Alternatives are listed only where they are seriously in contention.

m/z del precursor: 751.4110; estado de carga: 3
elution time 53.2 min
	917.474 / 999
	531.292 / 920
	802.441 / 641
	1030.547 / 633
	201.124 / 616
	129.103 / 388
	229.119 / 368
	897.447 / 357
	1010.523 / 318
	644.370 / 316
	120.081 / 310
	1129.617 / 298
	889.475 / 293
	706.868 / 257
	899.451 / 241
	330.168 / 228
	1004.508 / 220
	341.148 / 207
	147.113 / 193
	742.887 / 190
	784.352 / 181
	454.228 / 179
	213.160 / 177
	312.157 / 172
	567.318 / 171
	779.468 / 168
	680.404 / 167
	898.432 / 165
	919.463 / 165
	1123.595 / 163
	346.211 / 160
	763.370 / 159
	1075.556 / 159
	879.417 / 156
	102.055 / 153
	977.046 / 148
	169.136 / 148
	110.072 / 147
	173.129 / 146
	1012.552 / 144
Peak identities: 102.055 E immonium | 129.103 y_1-18 | 147.113 y_1 | 201.124 a_2 | 213.160 int. LV | 229.119 b_2 | 312.157 b_3-18 | 330.168 b_3 | 341.148 int. PNE | 346.211 y_3 | 454.228 int. PNEI | 531.292 y_5 | 567.318 int. PNEII | 644.370 y_6 | 680.404 int. PNEIIL | 784.352 b_7 | 802.441 y_8 | 879.417 b_8-18 | 897.447 b_8 | 899.451 y_9-18 | 917.474 y_9 | 1010.523 b_9 | 1012.552 y_19^2 | 1030.547 y_10 | 1123.595 b_10 | 1129.617 y_11
Putative peptide: DLTNPNEIILVIDGTLGQQAK
P(correct): 0.99
Mods: none | Elemental formula: C98H166N26O34 | Calculated mass: 2251.2060 Da | Precursor error: +2.3 ppm | Share of listed intensity explained: 76% | Bond coverage: 13 of 20 | Source protein: Signal recognition particle 54 kDa protein (srp54, Q6LX03) | Stretches of unproven order: D1-L2, N4-E7, G14-T15, G17-Q18, Q19-A20

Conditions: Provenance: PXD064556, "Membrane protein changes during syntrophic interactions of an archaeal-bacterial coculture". The study covers Nitratidesulfovibrio vulgaris str. Hildenborough and Methanococcus maripaludis S2. Conditions of this sample: treatment: monoculture; material: whole cells; medium: CCMA medium, anaerobic, 37 °C; time: stationary phase. Digestion: trypsin. Setup: Orbitrap Exploris 480, HCD.